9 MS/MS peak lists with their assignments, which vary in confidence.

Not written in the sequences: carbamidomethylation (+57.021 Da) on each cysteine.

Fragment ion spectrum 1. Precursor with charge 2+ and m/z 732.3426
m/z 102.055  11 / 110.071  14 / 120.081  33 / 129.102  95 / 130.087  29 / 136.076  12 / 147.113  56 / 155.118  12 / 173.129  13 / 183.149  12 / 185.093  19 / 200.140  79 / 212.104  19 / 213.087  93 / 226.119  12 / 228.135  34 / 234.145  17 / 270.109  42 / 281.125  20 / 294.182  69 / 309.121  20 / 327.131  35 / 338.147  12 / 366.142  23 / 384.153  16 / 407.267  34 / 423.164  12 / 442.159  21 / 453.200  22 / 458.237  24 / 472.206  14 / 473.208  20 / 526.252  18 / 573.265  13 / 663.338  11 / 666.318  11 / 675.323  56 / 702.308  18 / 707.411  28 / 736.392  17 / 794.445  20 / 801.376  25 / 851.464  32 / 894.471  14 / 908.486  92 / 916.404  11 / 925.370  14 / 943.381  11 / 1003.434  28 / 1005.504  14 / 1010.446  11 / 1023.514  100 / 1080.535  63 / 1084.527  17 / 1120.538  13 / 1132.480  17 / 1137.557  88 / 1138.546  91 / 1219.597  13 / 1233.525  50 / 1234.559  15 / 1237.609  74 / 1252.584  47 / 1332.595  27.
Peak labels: 147.113 is y1 +K, 294.182 is y2 +F, 407.267 is y3 +I, 707.411 is y7, 794.445 is y8 +S, 851.464 is y9 +G, 908.486 is y10 +G, 1023.514 is y11 +N[Deamidated], 1080.535 is y12 +G, 1137.557 is y13 +G, 1252.584 is y14 +D, 675.323 is y15++ +P, 212.104 is b3 +GGP, 327.131 is b4 +D, 384.153 is b5 +G, 129.102 is y1-H2O, 130.087 is y1-NH3, 1005.504 is y11-H2O, 1120.538 is y13-NH3, 666.318 is y15-H2O++, 309.121 is b4-H2O, 366.142 is b5-H2O, 423.164 is b6-H2O, 185.093 is int(PD-CO), 213.087 is int(PD), 270.109 is int(GPD), 442.159 is int(PDGGN[Deamidated]), 120.081 is Imm-F, 1138.546 is y13 M+1
Candidates:
1. GGPDGGN[Deamidated]GGSGGSVIFK, 0.99
Modifications: deamidation on N7
Error: +1.2 ppm
Share of listed intensity explained: 63%
Residues whose order the peaks leave open: G11-V14

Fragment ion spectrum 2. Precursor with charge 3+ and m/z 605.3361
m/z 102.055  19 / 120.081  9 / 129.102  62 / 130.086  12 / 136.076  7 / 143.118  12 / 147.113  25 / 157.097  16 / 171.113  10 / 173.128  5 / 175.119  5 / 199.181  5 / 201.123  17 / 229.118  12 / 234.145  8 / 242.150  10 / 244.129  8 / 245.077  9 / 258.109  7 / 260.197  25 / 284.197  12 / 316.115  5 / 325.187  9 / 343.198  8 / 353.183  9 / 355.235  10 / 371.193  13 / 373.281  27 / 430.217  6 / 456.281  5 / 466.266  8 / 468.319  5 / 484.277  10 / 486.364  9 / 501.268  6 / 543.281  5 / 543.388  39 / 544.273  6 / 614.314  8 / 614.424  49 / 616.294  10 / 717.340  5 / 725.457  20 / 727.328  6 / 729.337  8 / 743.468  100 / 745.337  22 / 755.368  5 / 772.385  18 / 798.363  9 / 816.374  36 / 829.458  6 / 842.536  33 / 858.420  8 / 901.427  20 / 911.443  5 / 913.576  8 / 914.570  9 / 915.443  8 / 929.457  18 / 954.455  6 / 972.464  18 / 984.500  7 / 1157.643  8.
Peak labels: 147.113 is y1 +K, 260.197 is y2 +L, 373.281 is y3 +L, 486.364 is y4 +L, 543.388 is y5 +G, 614.424 is y6 +A, 743.468 is y7 +E, 842.536 is y8 +V, 913.576 is y9 +A, 1157.643 is y11 +DE, 829.458 is y16++, 543.281 is b5, 129.102 is y1-H2O, 130.086 is y1-NH3, 725.457 is y7-H2O, 143.118 is int(GI-CO), 171.113 is int(GI), 201.123 is int(ID-CO), 229.118 is int(ID), 242.150 is int(AGL), 244.129 is int(DK), 245.077 is int(DE), 258.109 is int(EAG), 284.197 is int(GLL), 316.115 is int(DEA), 355.235 is int(AGLL), 371.193 is int(AVEA), 102.055 is Imm-E, 914.570 is y9 M+1
Candidates:
1. [Acetyl]-LSDKGIDEAVEAGLLLK via the M+1 peak, 0.99
Modifications: acetylation on the N-terminus
Share of listed intensity explained: 63%
Residues whose order the peaks leave open: S2-G5, D7-E8

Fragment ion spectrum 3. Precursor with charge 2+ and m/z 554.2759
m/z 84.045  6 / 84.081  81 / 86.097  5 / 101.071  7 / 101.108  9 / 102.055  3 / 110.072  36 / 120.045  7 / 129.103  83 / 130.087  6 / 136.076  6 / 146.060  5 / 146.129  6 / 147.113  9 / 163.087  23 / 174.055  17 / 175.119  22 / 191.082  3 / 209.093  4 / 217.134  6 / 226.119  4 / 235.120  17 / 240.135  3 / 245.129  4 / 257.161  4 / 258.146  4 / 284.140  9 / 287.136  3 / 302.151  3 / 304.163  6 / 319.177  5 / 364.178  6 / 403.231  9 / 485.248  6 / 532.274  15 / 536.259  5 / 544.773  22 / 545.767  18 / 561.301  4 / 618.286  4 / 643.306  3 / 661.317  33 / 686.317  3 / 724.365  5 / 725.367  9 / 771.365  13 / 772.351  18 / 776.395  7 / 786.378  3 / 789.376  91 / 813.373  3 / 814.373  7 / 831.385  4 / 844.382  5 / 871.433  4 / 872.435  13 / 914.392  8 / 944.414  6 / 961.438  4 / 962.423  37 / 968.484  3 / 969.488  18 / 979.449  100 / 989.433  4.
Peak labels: no ion series assigned
Candidates: not identified

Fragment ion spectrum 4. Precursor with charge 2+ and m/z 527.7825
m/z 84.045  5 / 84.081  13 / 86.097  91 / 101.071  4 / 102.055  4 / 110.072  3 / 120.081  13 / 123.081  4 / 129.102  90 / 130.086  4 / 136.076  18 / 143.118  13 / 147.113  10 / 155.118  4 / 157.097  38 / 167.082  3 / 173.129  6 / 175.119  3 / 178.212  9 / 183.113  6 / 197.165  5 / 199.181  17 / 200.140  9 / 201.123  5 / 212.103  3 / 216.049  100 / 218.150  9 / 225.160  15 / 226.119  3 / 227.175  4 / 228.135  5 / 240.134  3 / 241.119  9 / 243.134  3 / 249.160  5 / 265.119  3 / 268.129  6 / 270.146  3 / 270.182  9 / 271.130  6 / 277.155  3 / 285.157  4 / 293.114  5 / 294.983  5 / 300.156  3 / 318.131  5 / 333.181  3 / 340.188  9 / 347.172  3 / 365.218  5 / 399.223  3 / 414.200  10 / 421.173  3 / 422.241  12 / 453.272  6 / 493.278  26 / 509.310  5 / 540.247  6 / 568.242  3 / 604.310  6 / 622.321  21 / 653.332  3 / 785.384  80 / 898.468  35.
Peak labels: 147.113 is y1 +K, 218.150 is y2 +A, 365.218 is y3 +F, 422.241 is y4 +G, 493.278 is y5 +A, 622.321 is y6 +E, 785.384 is y7 +Y, 898.468 is y8 +I, 129.102 is y1-H2O, 130.086 is y1-NH3, 200.140 is y2-H2O, 201.123 is y2-NH3, 604.310 is y6-H2O, 249.160 is int(IY-CO), 265.119 is int(YE-CO), 277.155 is int(IY), 293.114 is int(YE), 347.172 is int(AGFA), 421.173 is int(YEAG), 84.045 is Imm-E-H2O, 84.081 is Imm-K-NH3, 86.097 is Imm-L/I, 102.055 is Imm-E, 120.081 is Imm-F, 136.076 is Imm-Y
Candidates:
1. [Acetyl]-IIYEAGFAK via the M+1 peak, 0.90
Modifications: acetylation on the N-terminus
Share of listed intensity explained: 57%
Residues whose order the peaks leave open: none

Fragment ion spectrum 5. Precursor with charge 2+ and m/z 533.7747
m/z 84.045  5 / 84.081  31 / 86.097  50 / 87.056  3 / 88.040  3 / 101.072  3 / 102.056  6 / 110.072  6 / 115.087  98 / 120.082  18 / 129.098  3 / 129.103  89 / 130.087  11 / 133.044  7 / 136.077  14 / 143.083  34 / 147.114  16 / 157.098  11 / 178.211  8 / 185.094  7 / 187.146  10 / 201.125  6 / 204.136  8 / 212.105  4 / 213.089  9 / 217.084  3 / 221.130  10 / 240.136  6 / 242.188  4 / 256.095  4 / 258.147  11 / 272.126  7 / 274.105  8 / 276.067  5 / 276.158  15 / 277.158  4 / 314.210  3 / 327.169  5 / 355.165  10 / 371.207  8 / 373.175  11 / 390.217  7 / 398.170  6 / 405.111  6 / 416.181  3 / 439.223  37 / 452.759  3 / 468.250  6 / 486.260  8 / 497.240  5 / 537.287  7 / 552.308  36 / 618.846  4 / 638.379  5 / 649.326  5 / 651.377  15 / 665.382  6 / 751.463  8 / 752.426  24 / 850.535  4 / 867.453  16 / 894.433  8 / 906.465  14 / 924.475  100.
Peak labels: 147.114 is y1 +K, 276.158 is y2 +E, 439.223 is y3 +Y, 552.308 is y4 +L, 651.377 is y5 +V, 752.426 is y6 +T, 867.453 is y7 +D, 924.475 is y8 +G, 129.103 is y1-H2O, 130.087 is y1-NH3, 258.147 is y2-H2O, 906.465 is y8-H2O, 256.095 is int(GDT-H2O), 274.105 is int(GDT), 314.210 is int(TVL), 373.175 is int(GDTV), 84.045 is Imm-E-H2O, 84.081 is Imm-K-NH3, 86.097 is Imm-L/I, 88.040 is Imm-D, 102.056 is Imm-E, 136.077 is Imm-Y, 277.158 is y2 M+1
Candidates:
1. [Acetyl]-VGDTVLYEK via the M+1 peak, 0.90
Modifications: acetylation on the N-terminus
Share of listed intensity explained: 58%
Residues whose order the peaks leave open: none

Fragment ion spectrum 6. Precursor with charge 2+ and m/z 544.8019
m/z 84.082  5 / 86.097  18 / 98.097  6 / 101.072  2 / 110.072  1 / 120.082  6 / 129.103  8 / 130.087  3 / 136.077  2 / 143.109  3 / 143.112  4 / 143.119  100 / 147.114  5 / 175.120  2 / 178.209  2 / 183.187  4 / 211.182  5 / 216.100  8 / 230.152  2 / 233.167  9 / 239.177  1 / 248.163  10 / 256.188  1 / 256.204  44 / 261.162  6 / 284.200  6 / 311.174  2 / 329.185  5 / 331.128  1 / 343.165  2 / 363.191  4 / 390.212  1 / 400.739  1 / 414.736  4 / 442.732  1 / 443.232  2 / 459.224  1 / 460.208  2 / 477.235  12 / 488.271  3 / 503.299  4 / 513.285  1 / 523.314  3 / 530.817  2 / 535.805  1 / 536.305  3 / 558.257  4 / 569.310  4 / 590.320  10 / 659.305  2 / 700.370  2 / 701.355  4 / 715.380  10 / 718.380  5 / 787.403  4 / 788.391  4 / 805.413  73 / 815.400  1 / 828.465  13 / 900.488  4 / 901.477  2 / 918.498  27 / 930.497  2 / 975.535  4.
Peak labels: 147.114 is y1 +K, 477.235 is y4 +QSD, 805.413 is y7 +LTN, 918.498 is y8 +L, 284.200 is b2 +[Acetyl]-KL, 129.103 is y1-H2O, 130.087 is y1-NH3, 459.224 is y4-H2O, 460.208 is y4-NH3, 787.403 is y7-H2O, 788.391 is y7-NH3, 900.488 is y8-H2O, 901.477 is y8-NH3, 143.119 is a1, 256.204 is a2, 535.805 is precursor-H2O++, 216.100 is int(TN), 311.174 is int(LTN-H2O), 329.185 is int(LTN), 331.128 is int(QSD), 84.082 is Imm-K-NH3, 86.097 is Imm-L/I, 101.072 is Imm-Q
Candidates:
1. [Acetyl]-KLLTNQSDK, 0.95
Modifications: acetylation on the N-terminus
Error: +1.8 ppm
Share of listed intensity explained: 68%
Residues whose order the peaks leave open: L3-N5, Q6-D8

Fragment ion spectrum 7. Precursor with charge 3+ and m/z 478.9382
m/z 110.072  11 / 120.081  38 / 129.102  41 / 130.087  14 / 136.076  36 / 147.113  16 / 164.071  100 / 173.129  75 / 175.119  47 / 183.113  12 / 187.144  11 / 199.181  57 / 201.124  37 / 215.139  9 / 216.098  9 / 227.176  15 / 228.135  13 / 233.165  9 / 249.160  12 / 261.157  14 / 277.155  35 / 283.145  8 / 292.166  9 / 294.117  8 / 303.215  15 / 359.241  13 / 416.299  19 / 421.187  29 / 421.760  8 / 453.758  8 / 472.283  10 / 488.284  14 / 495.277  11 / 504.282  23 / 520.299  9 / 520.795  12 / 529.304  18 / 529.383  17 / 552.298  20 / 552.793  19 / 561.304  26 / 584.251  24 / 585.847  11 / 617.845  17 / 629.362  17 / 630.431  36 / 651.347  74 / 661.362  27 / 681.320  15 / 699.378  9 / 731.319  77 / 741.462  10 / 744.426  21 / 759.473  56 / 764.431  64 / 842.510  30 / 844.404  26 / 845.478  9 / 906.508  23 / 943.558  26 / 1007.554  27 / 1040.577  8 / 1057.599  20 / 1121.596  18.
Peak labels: 175.119 is y1 +R, 303.215 is y2 +K, 416.299 is y3 +L, 529.383 is y4 +L, 630.431 is y5 +T, 759.473 is y6 +E, 906.508 is y7 +M[Oxidation], 453.758 is y7++, 1007.554 is y8 +T, 504.282 is y8++, 1121.596 is y9 +N, 561.304 is y9++, 617.845 is y10++ +L, 661.362 is y11++ +S, 201.124 is b2 +LS, 529.304 is b5 +LNT, 741.462 is y6-H2O, 842.510 is y7-CH4SO, 421.760 is y7-CH4SO++, 943.558 is y8-CH4SO, 472.283 is y8-CH4SO++, 495.277 is y8-H2O++, 1057.599 is y9-CH4SO, 552.298 is y9-H2O++, 552.793 is y9-NH3++, 585.847 is y10-CH4SO++, 629.362 is y11-CH4SO++, 183.113 is b2-H2O, 173.129 is a2
Candidates:
1. LSLNTM[Oxidation]ETLLKR, 0.99
Modifications: oxidation on M6
Error: +1.1 ppm
Share of listed intensity explained: 44%
Residues whose order the peaks leave open: none

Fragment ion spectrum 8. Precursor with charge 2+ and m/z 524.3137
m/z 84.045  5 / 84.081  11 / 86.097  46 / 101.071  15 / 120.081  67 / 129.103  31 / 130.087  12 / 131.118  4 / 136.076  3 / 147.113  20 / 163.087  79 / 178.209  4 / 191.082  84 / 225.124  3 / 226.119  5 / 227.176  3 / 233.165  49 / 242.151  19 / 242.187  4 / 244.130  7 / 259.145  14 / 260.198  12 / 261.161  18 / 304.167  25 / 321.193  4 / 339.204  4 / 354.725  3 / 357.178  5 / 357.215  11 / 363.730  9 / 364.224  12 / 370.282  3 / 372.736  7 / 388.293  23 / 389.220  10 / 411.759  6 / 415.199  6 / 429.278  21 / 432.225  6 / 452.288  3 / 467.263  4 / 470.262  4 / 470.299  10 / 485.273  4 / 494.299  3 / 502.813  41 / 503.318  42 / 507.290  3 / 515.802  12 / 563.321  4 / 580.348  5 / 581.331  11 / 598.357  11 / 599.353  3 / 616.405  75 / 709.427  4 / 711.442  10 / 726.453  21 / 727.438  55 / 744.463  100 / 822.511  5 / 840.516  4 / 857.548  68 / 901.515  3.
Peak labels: 147.113 is y1 +K, 260.198 is y2 +L, 388.293 is y3 +K, 503.318 is y4 +D, 616.405 is y5 +L, 744.463 is y6 +Q, 372.736 is y6++, 857.548 is y7 +L, 429.278 is y7++, 129.103 is y1-H2O, 130.087 is y1-NH3, 242.187 is y2-H2O, 370.282 is y3-H2O, 726.453 is y6-H2O, 727.438 is y6-NH3, 363.730 is y6-H2O++, 364.224 is y6-NH3++, 840.516 is y7-NH3, 242.151 is int(LQ), 244.130 is int(DK), 357.178 is int(QLD), 357.215 is int(LDK), 470.262 is int(LQLD), 470.299 is int(LDKL), 485.273 is int(QLDK), 84.045 is Imm-Q-NH3, 84.081 is Imm-K-NH3, 86.097 is Imm-L/I, 101.071 is Imm-Q, 120.081 is Imm-F
Candidates:
1. [Acetyl]-FLQLDKLK via the M+1 peak, 0.90
Modifications: acetylation on the N-terminus
Share of listed intensity explained: 62%
Residues whose order the peaks leave open: none

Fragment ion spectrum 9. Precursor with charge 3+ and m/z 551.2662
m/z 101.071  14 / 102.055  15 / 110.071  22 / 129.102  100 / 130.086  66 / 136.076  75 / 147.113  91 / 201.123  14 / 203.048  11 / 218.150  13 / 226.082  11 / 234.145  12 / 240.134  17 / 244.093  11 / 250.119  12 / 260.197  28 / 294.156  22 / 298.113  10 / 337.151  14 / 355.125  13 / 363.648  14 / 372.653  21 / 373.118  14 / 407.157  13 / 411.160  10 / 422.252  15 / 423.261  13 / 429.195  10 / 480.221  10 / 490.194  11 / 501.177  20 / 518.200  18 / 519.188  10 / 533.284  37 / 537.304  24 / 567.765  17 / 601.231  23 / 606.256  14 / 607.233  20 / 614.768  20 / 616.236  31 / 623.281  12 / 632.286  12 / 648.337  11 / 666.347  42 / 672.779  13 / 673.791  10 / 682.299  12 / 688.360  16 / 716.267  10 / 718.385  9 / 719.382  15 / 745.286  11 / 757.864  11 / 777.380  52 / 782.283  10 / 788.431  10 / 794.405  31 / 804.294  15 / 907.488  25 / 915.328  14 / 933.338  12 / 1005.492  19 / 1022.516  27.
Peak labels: no ion series assigned
Candidates: no peptide assigned

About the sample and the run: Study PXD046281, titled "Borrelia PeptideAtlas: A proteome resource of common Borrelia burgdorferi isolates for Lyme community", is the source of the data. Species of origin: Borreliella burgdorferi. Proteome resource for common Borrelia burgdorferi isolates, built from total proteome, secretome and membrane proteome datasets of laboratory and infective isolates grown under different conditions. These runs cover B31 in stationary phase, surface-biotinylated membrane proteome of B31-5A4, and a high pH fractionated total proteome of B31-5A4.